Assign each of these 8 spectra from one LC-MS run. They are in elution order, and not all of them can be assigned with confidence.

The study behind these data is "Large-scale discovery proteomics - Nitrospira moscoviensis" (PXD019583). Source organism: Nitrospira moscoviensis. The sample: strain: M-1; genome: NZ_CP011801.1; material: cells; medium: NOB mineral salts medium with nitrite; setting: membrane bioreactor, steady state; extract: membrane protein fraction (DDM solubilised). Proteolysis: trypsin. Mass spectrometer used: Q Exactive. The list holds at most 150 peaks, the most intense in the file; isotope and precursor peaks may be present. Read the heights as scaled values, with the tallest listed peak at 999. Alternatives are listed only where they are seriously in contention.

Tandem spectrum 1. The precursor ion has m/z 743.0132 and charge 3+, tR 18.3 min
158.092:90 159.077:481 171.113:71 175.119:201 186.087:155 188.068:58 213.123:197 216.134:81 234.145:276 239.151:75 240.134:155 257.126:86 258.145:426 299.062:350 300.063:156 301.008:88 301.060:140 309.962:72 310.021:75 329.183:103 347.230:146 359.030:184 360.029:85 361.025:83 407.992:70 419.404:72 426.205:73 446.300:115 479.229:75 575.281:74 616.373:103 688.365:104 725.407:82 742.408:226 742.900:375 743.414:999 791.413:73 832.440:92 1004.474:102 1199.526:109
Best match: SAVANAEQKEM[Oxidation]GDSESMVISK (low, 50%); alternatively SAVANAEQKEMGDSESM[Oxidation]VISK (low, 40%)
The doubt is over which residue is modified.
From protein: Large ribosomal subunit protein uL22 (rplV, A0A0K2G9U8); Protein positions: 54-74
Annotated peaks for the leading candidate: int(AN-CO) = 158.092; b2 = 159.077; int(AV) = 171.113; int(AN) = 186.087; y2-H2O = 216.134; y2 = 234.145; b3-H2O = 240.134; int(ANA) = 257.126; b3 = 258.145; b4 = 329.183; y3 = 347.230; b5-NH3 = 426.205; y4 = 446.300; y11 = 1199.526

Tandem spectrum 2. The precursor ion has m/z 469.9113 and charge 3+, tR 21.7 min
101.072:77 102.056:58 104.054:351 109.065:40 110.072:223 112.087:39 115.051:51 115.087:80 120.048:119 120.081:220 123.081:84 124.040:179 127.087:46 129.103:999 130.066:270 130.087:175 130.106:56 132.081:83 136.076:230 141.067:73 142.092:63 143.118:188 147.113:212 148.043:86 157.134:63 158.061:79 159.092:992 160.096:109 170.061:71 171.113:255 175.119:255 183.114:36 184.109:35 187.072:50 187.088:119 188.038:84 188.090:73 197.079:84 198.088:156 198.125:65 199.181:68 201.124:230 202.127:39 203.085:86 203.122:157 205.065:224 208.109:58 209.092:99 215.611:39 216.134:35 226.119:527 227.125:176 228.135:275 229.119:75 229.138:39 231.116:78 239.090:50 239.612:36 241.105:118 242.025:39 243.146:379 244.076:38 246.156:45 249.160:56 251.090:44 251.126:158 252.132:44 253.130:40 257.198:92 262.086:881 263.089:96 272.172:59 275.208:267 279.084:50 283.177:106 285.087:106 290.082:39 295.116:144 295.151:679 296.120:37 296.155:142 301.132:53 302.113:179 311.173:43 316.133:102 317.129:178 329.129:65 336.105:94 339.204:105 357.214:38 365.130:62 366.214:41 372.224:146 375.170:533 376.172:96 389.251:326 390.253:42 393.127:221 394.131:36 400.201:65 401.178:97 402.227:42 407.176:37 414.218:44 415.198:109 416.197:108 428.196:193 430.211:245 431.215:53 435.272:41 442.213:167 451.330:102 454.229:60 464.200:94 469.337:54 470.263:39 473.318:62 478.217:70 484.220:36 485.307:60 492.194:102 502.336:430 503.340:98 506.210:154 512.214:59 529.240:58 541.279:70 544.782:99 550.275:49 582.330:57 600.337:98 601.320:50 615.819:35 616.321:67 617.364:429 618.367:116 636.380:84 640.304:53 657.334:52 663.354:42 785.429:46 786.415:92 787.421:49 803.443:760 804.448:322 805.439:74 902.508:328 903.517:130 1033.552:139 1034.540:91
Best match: LGGM[Oxidation]MVWDLNKK (high, 95%)
Mass error: +5.0 ppm; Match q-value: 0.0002; Residues the ladder does not order: L1-G2
Annotated peaks: imm M = 104.054; y1-H2O = 129.103; y1-NH3 = 130.087; y1-H2O 13C = 130.106; a2 = 143.118; y1 = 147.113; imm W = 159.092; imm W 13C = 160.096; b2 = 171.113; b3 = 228.135; b3 13C = 229.138; y2-H2O = 257.198; int(GGM[Oxidation]) = 262.086; int(GGM[Oxidation]) 13C = 263.089; y2 = 275.208; b4-CH4SO = 311.173; int(GM[Oxidation]M) = 336.105; y3-NH3 = 372.224; b4 = 375.170; b4 13C = 376.172; y3 = 389.251; y3 13C = 390.253; int(GGM[Oxidation]M) = 393.127; int(GGM[Oxidation]M) 13C = 394.131; y6++ = 402.227; int(WDL) = 415.198; b5-CH4SO = 442.213; a5 = 478.217; y4-NH3 = 485.307; y4 = 502.336; y4 13C = 503.340; b5 = 506.210; int(WDLN) = 529.240; b6-CH4SO = 541.279; y5-NH3 = 600.337; y5 = 617.364; y5 13C = 618.367; y6-H2O = 785.429; y6-NH3 = 786.415; y6-NH3 13C = 787.421; y6 = 803.443; y6 13C = 804.448; y7 = 902.508; y7 13C = 903.517; y8 = 1033.552

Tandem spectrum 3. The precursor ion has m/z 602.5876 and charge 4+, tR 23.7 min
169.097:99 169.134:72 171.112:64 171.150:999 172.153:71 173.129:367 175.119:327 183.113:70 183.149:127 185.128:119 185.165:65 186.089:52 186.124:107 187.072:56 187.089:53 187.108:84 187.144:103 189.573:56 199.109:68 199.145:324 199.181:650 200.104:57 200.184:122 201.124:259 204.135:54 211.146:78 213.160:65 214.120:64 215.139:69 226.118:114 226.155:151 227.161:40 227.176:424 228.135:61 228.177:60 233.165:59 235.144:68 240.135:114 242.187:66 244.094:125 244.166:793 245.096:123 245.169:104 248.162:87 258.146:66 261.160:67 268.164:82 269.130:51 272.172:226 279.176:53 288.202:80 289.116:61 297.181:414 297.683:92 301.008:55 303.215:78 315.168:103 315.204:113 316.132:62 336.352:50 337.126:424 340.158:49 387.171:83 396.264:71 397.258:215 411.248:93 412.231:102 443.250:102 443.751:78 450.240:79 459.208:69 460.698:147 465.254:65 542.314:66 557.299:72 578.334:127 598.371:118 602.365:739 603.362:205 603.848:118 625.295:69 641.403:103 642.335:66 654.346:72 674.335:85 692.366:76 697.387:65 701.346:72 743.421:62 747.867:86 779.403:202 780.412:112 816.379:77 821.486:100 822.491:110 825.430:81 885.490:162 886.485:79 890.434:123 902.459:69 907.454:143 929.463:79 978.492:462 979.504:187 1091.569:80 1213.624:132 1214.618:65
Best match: VVSLNEKEDIKGPLPM[Oxidation]AAALAPK (high, 90%)
Mass error: +0.9 ppm; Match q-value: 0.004; From protein: Uncharacterized protein (NITMOv2_1173, A0A0K2G9R6); Protein positions: 388-410; Residues the ladder does not order: S3-E8, D9-L14, P15-M16, A17-L20, P22-K23
Annotated peaks: a2 = 171.150; a2 13C = 172.153; b2 = 199.145; int(AAA) = 214.120; y2-H2O = 226.155; y2-H2O 13C = 227.161; y2 = 244.166; y2 13C = 245.169; b3-H2O = 268.164; int(SLN) = 315.168; y3 = 315.204; int(PM[Oxidation]A) = 316.132; int(PM[Oxidation]AA) = 387.171; int(IKGP) = 396.264; y9-CH4SO++ = 411.248; y9++ = 443.250; y9++ 13C = 443.751; b8++ = 450.240; y7 = 641.403; y9-CH4SO = 821.486; y9 = 885.490; y9 13C = 886.485

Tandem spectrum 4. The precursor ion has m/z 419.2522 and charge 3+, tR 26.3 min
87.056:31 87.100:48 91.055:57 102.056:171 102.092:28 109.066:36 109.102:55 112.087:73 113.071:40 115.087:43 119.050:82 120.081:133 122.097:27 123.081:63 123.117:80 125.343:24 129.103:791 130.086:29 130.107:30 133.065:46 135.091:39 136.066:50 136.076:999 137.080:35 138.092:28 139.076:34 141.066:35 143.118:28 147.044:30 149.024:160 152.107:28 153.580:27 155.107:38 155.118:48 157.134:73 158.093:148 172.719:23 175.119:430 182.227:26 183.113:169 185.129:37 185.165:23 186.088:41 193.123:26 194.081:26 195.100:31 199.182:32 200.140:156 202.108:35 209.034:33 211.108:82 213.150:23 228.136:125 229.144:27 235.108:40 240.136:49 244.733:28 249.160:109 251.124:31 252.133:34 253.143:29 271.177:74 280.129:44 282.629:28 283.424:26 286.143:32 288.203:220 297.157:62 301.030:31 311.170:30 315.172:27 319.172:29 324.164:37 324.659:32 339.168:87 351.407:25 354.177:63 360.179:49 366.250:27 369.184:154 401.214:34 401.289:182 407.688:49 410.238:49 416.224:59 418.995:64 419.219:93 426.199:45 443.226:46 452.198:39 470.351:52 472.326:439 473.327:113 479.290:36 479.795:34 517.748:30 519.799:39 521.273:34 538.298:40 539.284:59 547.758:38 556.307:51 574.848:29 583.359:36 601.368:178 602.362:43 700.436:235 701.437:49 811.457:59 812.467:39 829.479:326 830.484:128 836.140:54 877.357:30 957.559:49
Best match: LNAKEVEALLR (very high, 99%)
Mass error: +4.1 ppm; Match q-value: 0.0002; From protein: UDP-glucose 4-epimerase (capD, A0A0K2GG11); Protein positions: 318-328; Residues the ladder does not order: L1-N2
Annotated peaks: imm N = 87.056; imm E = 102.056; imm R-NH3 = 112.087; y1-NH3 = 158.093; y1 = 175.119; a2 = 200.140; b2-NH3 = 211.108; b2 = 228.136; a3 = 271.177; y2 = 288.203; y3 = 401.289; b4-NH3 = 410.238; int(NAKE) = 443.226; y4 = 472.326; y4 13C = 473.327; y8++ = 479.290; y8++ 13C = 479.795; b5-H2O = 538.298; b5-NH3 = 539.284; b5 = 556.307; y5-H2O = 583.359; y5 = 601.368; y6 = 700.436; y6 13C = 701.437; y7 = 829.479; y7 13C = 830.484

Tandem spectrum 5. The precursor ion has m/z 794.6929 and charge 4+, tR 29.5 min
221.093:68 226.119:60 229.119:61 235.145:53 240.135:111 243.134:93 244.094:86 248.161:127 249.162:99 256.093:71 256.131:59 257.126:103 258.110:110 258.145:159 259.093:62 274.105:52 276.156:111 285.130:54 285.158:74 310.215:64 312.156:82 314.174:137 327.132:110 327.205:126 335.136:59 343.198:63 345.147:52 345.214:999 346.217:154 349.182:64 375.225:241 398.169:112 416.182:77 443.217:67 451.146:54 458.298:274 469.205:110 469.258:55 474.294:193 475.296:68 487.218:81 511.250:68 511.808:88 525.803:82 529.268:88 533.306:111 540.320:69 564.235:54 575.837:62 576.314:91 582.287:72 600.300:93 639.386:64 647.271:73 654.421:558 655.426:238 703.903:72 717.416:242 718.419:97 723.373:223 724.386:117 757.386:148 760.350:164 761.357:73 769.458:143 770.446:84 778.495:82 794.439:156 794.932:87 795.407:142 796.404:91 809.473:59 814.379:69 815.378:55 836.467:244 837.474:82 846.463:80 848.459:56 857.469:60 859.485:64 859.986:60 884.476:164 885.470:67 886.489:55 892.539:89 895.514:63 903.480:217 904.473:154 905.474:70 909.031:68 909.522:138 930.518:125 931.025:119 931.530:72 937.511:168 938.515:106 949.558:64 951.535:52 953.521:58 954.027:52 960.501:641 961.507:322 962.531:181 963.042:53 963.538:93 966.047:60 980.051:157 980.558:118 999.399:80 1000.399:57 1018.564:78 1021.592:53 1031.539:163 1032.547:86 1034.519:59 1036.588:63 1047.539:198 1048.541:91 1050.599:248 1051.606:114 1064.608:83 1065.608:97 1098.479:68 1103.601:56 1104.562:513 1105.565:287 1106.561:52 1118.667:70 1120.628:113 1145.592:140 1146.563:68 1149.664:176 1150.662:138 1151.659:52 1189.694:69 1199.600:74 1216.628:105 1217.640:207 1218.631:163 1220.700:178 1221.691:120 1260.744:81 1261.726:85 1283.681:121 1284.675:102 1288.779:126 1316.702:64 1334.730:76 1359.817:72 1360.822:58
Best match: AADGTALAGLKTHLKGPTGVVIGYDDPVLPTK (high, 90%)
Mass error: +4.3 ppm; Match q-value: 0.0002; From protein: Multifunctional fusion protein (rplJL, A0A0K2G9H7); Protein positions: 61-92; Residues the ladder does not order: A1-D3, G4-T5, A8-V20, P27-V28, T31-K32
Annotated peaks: int(TGV-H2O) = 240.135; int(ADG) = 244.094; y2 = 248.161; int(DGT-H2O) = 256.093; int(GPT) = 256.131; b3 = 258.110; int(TGV) = 258.145; int(DGT) = 274.105; int(PVL) = 310.215; int(DPV) = 312.156; y3-H2O = 327.205; int(GTAL) = 343.198; y3 = 345.214; y3 13C = 346.217; b5-H2O = 398.169; b5 = 416.182; int(GYDD) = 451.146; y4 = 458.298; b6-H2O = 469.205; b6 = 487.218; b7-H2O = 582.287; b7 = 600.300; y6 = 654.421; y6 13C = 655.426; y7 = 769.458; y25+++ = 859.485; y8 = 884.476; b20++ = 930.518; b20++ 13C = 931.025; b20++ 13C2 = 931.530; b11-H2O = 951.535; b21++ = 980.051; b21++ 13C = 980.558; b22++ = 1036.588; y9 = 1047.539; y9 13C = 1048.541; y10 = 1104.562; y10 13C = 1105.565; y10 13C2 = 1106.561; y11 = 1217.640; y12 = 1316.702
Probable second peptide in the scan: AHSQGM[Oxidation]NEQVYGNLLFNLSSR (3+, m/z 794.38): y3 = 349.182; y5 = 576.314; y7 = 836.467; b9 = 999.399; y11 = 1283.681

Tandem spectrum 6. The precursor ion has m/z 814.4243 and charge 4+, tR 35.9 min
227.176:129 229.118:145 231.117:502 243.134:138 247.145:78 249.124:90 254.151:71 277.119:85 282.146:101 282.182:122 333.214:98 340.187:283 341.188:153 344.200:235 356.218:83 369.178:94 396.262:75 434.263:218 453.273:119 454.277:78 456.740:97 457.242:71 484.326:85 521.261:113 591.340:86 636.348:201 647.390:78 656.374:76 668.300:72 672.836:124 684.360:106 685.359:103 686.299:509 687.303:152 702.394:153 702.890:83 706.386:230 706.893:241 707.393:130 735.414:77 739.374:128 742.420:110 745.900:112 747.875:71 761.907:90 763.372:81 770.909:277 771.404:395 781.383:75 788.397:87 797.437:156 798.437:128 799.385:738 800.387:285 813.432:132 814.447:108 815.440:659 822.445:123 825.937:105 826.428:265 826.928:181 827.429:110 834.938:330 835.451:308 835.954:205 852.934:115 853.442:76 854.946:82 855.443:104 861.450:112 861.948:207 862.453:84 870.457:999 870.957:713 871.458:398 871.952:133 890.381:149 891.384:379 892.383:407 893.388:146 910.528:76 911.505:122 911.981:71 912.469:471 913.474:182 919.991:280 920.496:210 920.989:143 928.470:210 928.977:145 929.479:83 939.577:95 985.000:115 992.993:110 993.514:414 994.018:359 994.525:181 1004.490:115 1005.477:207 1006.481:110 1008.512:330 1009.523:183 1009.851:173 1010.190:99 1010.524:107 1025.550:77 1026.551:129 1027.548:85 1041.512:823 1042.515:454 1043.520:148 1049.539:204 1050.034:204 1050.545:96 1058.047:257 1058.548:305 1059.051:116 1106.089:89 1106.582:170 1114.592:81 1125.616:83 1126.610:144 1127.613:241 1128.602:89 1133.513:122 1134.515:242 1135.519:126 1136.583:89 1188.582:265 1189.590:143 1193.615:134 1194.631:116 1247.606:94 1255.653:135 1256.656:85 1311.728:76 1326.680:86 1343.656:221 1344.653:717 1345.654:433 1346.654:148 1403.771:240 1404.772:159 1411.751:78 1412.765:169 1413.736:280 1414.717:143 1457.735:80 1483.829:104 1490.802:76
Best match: EVPPSSTTDLIEFVAQETEQNHRVITSVK (very high, 99%)
Mass error: +6.6 ppm; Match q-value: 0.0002; From protein: Uncharacterized protein (NITMOv2_4475, A0A0K2GIZ3); Protein positions: 112-140; Residues the ladder does not order: E1-V2, P3-T8, D9-L10, E12-F13, T18-E19, Q20-N21, H22-I25, S27-K29
Annotated peaks: b2 = 229.118; int(PPS) = 282.146; y3 = 333.214; int(LIE) = 356.218; int(PPSS) = 369.178; y4 = 434.263; y10++ = 591.340; y12++ = 706.386; y12++ 13C = 706.893; y12++ 13C2 = 707.393; y13-H2O++ = 761.907; y13++ = 770.909; b8 = 799.385; b8 13C = 800.387; y14-H2O++ = 825.937; y14-NH3++ = 826.428; y14-NH3++ 13C = 826.928; y14-NH3++ 13C2 = 827.429; y14++ = 834.938; y15-H2O++ = 861.450; y15-NH3++ = 861.948; y15-NH3++ 13C = 862.453; y15++ = 870.457; y15++ 13C = 870.957; y15++ 13C2 = 871.458; y15++ 13C3 = 871.952; y16++ = 919.991; y16++ 13C = 920.496; y8 = 939.577; y18-NH3++ = 1049.539; y18-NH3++ 13C = 1050.034; y18++ = 1058.047; y18++ 13C = 1058.548; y18++ 13C2 = 1059.051; y19++ = 1114.592

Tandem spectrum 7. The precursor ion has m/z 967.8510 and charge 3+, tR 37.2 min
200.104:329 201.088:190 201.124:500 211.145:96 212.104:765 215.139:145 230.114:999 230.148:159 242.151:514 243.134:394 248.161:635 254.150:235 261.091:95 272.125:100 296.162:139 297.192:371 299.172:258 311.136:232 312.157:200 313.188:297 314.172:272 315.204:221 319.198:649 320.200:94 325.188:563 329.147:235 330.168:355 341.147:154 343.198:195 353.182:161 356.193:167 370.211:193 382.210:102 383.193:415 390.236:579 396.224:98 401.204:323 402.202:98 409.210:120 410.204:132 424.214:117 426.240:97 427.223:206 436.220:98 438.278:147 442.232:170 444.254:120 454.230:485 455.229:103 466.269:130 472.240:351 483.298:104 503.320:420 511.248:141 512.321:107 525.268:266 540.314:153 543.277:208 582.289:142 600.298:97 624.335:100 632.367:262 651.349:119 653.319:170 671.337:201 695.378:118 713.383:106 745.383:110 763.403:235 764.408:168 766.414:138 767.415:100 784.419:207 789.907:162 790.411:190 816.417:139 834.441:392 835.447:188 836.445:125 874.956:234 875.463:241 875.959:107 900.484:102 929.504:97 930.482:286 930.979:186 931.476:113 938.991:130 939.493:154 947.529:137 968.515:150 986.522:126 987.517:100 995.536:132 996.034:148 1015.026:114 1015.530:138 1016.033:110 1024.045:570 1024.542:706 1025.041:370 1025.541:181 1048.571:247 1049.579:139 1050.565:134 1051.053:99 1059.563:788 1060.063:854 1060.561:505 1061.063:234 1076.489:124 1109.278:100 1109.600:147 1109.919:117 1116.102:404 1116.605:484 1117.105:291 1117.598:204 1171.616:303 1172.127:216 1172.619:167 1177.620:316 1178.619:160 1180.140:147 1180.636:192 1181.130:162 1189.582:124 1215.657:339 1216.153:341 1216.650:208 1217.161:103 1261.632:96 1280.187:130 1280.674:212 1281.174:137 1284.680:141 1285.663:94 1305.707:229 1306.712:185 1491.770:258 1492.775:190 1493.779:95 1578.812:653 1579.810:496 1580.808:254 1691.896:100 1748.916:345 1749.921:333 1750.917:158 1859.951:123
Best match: AASLEAQLAGLQGISGEKETLAMELAATK (very high, 99%)
Mass error: +5.1 ppm; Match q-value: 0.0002; From protein: Putative Outer membrane protein, OmpA/MotB family (NITMOv2_0198, A0A0K2G6R5); Protein positions: 210-238; Residues the ladder does not order: A1-S3, G16-E17, T28-K29
Annotated peaks: int(AQ) = 200.104; int(EA) = 201.088; int(SL) = 201.124; b3-H2O = 212.104; int(TL) = 215.139; b3 = 230.114; y2-H2O = 230.148; int(QL) = 242.151; int(LE) = 243.134; y2 = 248.161; int(ME) = 261.091; int(LEA-H2O) = 296.162; int(GLQ) = 299.172; int(EAQ-H2O) = 311.136; int(SLE-H2O) = 312.157; int(AQL) = 313.188; int(LEA) = 314.172; a4 = 315.204; y3 = 319.198; y3 13C = 320.200; b4-H2O = 325.188; int(EAQ) = 329.147; int(SLE) = 330.168; b4 = 343.198; int(GLQG) = 356.193; int(QLAG) = 370.211; y7++ = 382.210; y4 = 390.236; int(ASLE) = 401.204; int(SGEK) = 402.202; y8-NH3++ = 409.210; int(LEAQ) = 442.232; b5-H2O = 454.230; b5-H2O 13C = 455.229; b5 = 472.240; y5 = 503.320; b6-H2O = 525.268; b6 = 543.277; y6 = 632.367; b7-H2O = 653.319; b7 = 671.337; y7-H2O = 745.383; y7 = 763.403; y7 13C = 764.408; b8-H2O = 766.414; b8-H2O 13C = 767.415; b8 = 784.419; y15++ = 789.907; y15++ 13C = 790.411; y8 = 834.441; y8 13C = 835.447; y8 13C2 = 836.445; y17++ = 874.956; y17++ 13C = 875.463; y17++ 13C2 = 875.959; y9-H2O = 929.504; y18++ = 938.991; y18++ 13C = 939.493; y9 = 947.529; y19-H2O++ = 986.522; y19++ = 995.536; y19++ 13C = 996.034; y20-H2O++ = 1015.026; y20-H2O++ 13C = 1015.530; y20-H2O++ 13C2 = 1016.033; y20++ = 1024.045; y20++ 13C = 1024.542; y20++ 13C2 = 1025.041; y20++ 13C3 = 1025.541; y10 = 1048.571; y10 13C = 1049.579; y21-H2O++ = 1050.565; y21-NH3++ = 1051.053; y21++ = 1059.563; y21++ 13C = 1060.063; y21++ 13C2 = 1060.561; y21++ 13C3 = 1061.063; y22++ = 1116.102; y22++ 13C = 1116.605; y22++ 13C2 = 1117.105; y22++ 13C3 = 1117.598; y23-NH3++ = 1171.616; y23-NH3++ 13C = 1172.127; y23-NH3++ 13C2 = 1172.619; y11 = 1177.620; y11 13C = 1178.619; y23++ = 1180.140; y23++ 13C = 1180.636; y23++ 13C2 = 1181.130; y24++ = 1215.657; y24++ 13C = 1216.153; y24++ 13C2 = 1216.650; y24++ 13C3 = 1217.161; y25++ = 1280.187; y12 = 1305.707; y12 13C = 1306.712; y14 = 1491.770; y14 13C = 1492.775; y14 13C2 = 1493.779; y15 = 1578.812; y15 13C = 1579.810; y15 13C2 = 1580.808; y16 = 1691.896; y17 = 1748.916; y17 13C = 1749.921; y17 13C2 = 1750.917; y18-NH3 = 1859.951

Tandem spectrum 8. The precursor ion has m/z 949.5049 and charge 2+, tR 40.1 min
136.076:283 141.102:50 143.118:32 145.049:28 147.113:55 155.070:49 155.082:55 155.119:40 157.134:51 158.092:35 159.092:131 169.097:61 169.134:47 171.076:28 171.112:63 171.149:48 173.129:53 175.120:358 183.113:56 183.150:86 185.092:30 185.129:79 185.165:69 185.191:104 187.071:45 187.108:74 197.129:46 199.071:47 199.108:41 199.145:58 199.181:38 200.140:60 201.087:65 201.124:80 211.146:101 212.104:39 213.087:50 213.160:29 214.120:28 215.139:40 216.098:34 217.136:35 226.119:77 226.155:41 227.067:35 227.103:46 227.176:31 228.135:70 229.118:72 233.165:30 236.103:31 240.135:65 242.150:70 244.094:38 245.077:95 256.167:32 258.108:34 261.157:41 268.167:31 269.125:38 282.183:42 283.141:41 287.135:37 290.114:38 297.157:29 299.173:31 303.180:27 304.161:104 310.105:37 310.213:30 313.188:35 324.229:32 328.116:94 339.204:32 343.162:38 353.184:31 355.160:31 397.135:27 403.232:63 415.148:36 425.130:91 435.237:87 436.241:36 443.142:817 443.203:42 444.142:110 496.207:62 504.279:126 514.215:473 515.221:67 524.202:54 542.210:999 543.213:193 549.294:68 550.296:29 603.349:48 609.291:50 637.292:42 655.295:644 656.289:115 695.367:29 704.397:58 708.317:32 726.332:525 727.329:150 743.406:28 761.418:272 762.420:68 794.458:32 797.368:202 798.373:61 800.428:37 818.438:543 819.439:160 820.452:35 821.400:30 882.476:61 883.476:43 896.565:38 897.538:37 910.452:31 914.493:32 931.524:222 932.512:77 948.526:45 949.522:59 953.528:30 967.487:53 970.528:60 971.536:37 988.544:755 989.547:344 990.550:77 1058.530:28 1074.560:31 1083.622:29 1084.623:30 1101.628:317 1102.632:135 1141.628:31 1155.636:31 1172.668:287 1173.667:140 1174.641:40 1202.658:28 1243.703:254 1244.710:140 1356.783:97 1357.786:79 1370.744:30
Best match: [Gln->pyro-Glu]-QSEDVLAALGLGGTVTVER (high, 90%)
Mass error: +8.4 ppm; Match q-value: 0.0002; From protein: Putative Universal stress protein UspA (NITMOv2_3819, A0A0K2GH77); Protein positions: 76-94; Residues the ladder does not order: Q1-S2
Annotated peaks: int(LG-CO) = 143.118; int(LA-CO) = 157.134; y1-NH3 = 158.092; a2 = 171.076; int(LG) = 171.112; int(TV-CO) = 173.129; y1 = 175.120; int(TV-H2O) = 183.113; int(LA) = 185.129; int(VL-CO) = 185.165; b2 = 199.071; int(TV) = 201.124; int(VL) = 213.160; int(GGT) = 216.098; int(ED-H2O) = 227.067; int(GLG) = 228.135; int(VE) = 229.118; int(ALG) = 242.150; int(ED) = 245.077; int(LAA) = 256.167; y2-NH3 = 287.135; y2 = 304.161; b3-H2O = 310.105; int(AALG) = 313.188; b3 = 328.116; y3 = 403.232; a4 = 415.148; b4-H2O = 425.130; b4 = 443.142; b4 13C = 444.142; y4 = 504.279; a5 = 514.215; a5 13C = 515.221; b5-H2O = 524.202; b5 = 542.210; b5 13C = 543.213; y5 = 603.349; b6 = 655.295; y6 = 704.397; b7-H2O = 708.317; b7 = 726.332; b7 13C = 727.329; y7-H2O = 743.406; y7 = 761.418; y7 13C = 762.420; b8 = 797.368; b8 13C = 798.373; y8-H2O = 800.428; y8 = 818.438; y8 13C = 819.439; b9 = 910.452; y9-NH3 = 914.493; y9 = 931.524; y10-H2O = 970.528; y10-H2O 13C = 971.536; y10 = 988.544; y10 13C = 989.547; y10 13C2 = 990.550; y11-H2O = 1083.622; y11-H2O 13C = 1084.623; y11 = 1101.628; y11 13C = 1102.632; y12-NH3 = 1155.636; y12 = 1172.668; y12 13C = 1173.667; y13 = 1243.703; y13 13C = 1244.710; y14 = 1356.783; y14 13C = 1357.786